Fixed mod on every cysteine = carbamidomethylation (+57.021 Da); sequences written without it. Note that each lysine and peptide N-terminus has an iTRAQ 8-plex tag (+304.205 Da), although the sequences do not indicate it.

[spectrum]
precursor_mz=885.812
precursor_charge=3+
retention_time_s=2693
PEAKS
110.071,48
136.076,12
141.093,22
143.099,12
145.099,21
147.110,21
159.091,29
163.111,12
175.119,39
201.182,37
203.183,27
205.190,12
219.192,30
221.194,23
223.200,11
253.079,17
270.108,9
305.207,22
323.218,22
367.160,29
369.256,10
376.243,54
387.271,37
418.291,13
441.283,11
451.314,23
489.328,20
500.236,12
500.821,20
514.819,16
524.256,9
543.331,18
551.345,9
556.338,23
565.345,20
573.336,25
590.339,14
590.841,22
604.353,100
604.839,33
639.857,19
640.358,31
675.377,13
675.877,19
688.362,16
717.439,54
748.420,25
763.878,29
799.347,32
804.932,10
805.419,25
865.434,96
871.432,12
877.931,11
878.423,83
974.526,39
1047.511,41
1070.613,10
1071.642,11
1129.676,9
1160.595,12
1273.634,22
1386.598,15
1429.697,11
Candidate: KSGFTPPGDIPFDDLSTPR (0.99)
Modifications: only the fixed ones
Chemical formula: C106[13C]14H187N29[15N]2O36
Calculated mass: 2654.4165 Da
Explained intensity: 19%
Bonds covered: 10 of 18
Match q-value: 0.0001
Source protein: Formin-binding protein 1-like protein (C7M84_016387, A0A3R7MMN6)
Protein's organism: Penaeus vannamei
Cleavage: one end was not made by the enzyme
Order taken from the database: S2-G3, P7-D9, P11-D13, L15-P18
Annotated peaks: 175.119: y1, 369.256: b1²⁺, 441.283: b3²⁺, 514.819: b4²⁺, 524.256: y9²⁺, 556.338: b5-H2O²⁺, 565.345: b5²⁺, 573.336: y5, 688.362: y6, 748.420: b9²⁺, 763.878: y14²⁺, 1047.511: y9, 1129.676: b5, 1160.595: y10, 1429.697: y13

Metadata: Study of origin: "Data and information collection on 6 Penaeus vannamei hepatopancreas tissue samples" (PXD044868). The sample under study is from Penaeus vannamei. Recorded for this sample: material: hepatopancreas; treatment: white spot syndrome virus infection; time: 12 h post infection. For digestion, trypsin was used. The measurements were made on Q Exactive HF.